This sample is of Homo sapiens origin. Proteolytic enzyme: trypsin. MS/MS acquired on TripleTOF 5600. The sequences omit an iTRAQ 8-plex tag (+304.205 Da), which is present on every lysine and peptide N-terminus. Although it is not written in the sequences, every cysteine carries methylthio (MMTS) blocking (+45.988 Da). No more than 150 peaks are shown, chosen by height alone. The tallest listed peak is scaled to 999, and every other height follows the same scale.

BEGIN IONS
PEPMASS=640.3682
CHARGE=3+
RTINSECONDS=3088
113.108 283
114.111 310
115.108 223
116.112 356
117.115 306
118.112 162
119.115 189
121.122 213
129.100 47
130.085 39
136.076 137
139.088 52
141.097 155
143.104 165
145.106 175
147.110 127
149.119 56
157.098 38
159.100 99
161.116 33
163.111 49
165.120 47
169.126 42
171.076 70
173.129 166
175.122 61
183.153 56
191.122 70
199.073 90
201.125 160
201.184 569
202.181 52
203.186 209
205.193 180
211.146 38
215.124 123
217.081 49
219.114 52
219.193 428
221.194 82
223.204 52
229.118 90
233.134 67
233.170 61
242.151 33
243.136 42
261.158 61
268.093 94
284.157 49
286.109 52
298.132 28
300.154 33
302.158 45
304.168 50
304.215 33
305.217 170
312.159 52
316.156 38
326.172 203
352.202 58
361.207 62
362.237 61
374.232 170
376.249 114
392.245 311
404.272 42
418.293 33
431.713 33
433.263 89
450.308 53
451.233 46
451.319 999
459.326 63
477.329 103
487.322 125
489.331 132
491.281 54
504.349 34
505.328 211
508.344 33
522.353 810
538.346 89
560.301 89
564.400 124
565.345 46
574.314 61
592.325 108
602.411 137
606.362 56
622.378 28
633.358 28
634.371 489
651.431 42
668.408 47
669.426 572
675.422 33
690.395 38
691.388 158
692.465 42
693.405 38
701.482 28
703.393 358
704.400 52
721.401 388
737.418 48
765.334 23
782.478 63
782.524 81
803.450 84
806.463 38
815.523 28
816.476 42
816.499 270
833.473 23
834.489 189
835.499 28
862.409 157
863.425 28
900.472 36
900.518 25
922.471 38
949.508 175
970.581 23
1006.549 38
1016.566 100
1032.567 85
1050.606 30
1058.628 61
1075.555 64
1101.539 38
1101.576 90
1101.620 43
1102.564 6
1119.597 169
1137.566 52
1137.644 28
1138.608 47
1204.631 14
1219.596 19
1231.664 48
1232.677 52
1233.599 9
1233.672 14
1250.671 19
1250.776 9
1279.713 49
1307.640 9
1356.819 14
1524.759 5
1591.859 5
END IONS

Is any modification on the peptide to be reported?
No.

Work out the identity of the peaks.
mz,ion
451.319,y1 +K
522.353,y2 +A
669.426,y3 +F
970.581,y6 +TSL
392.245,b1 +S
505.328,b2 +L
634.371,b3 +E
721.401,b4 +S
834.489,b5 +L
949.508,b6 +D
1250.671,b9 +TSL
504.349,y2-H2O
487.322,b2-H2O
703.393,b4-H2O
816.476,b5-H2O
1232.677,b9-H2O
477.329,a2
693.405,a4
113.108,reporter ion
114.111,reporter ion
115.108,reporter ion
116.112,reporter ion
117.115,reporter ion
118.112,reporter ion
119.115,reporter ion
121.122,reporter ion
704.400,b4-H2O isotope
835.499,b5 isotope
1233.672,b9-H2O isotope

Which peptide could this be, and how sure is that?
SLESLDTSLFAK
Confidence in the match: 0.99
Alternative assignments: -

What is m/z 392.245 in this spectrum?
That peak, m/z 392.245, is b1: the first residue (S), charge 1+.

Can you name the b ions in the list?
b1, b2, b3, b4, b5, b6 and b9.

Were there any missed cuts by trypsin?
No missed cleavages.

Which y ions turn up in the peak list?
y1, y2, y3 and y6.